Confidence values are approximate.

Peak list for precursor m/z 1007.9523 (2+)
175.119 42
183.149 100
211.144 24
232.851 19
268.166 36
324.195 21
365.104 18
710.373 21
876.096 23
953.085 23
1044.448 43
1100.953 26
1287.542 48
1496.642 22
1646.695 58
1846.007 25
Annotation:
175.12  y1
1044.45  y8
1287.54  y10
1646.70  y13
211.14  b2
268.17  b3
183.15  a2
Proposed sequence: PLGTPFDNEFYNGLC(cam)DR (probable)
Chemical formula: C89H127N23O29S
Bond coverage: 6 of 16
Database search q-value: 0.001
Termini: one end was not made by the enzyme

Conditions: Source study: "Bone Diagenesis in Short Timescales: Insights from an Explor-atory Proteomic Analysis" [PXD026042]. Species sampled: Rattus rattus. Sample conditions: material: limb bone; extract: acid-insoluble guanidine hydrochloride extract. Digested with trypsin. Spectrometer: Q Exactive HF.